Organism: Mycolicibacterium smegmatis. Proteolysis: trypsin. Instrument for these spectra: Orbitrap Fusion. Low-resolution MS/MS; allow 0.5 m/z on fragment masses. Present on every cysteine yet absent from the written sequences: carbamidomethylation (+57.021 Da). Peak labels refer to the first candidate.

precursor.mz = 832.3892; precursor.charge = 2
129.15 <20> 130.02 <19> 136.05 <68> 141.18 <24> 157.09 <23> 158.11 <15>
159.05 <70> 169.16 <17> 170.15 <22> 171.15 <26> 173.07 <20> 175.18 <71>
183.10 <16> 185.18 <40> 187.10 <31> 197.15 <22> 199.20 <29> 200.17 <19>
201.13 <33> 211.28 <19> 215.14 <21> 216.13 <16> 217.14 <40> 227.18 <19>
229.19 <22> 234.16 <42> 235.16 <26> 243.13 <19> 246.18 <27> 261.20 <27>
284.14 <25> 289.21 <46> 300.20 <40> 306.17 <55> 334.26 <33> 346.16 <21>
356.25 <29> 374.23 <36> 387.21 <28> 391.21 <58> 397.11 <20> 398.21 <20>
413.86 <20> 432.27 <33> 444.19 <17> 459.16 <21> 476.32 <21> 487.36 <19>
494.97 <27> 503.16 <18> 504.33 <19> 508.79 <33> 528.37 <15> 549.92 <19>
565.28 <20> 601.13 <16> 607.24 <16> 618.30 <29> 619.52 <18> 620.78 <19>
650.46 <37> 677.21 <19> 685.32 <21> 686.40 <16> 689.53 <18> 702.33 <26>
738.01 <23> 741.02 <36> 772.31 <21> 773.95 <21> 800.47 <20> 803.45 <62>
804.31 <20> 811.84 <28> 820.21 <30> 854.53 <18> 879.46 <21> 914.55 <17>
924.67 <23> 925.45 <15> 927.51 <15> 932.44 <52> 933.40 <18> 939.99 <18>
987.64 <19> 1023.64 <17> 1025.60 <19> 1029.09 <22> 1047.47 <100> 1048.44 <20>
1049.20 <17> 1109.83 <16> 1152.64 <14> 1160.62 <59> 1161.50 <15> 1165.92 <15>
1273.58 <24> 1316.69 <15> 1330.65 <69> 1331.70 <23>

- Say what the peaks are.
  175.18 -> y1; 229.19 -> y2-NH3; 246.18 -> y2; 306.17 -> a2; 334.26 -> b2; 391.21 -> b3; 432.27 -> y4; 476.32 -> a4; 504.33 -> b4; 618.30 -> y6; 803.45 -> y8; 804.31 -> y8 13C; 932.44 -> y9; 933.40 -> y9 13C; 1047.47 -> y10; 1048.44 -> y10 13C; 1160.62 -> y11; 1161.50 -> y11 13C; 1273.58 -> y12; 1330.65 -> y13; 1331.70 -> y13 13C

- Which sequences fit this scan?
  WFGLLDEGQGEGEAR (99%)

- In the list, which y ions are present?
  y1, y2, y4, y6, y8, y9, y10, y11, y12 and y13.

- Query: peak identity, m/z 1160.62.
  The identity of the m/z 1160.62 peak is y11: the last 11 residues (LDEGQGEGEAR), charge 1+.

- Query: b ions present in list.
  b2, b3 and b4.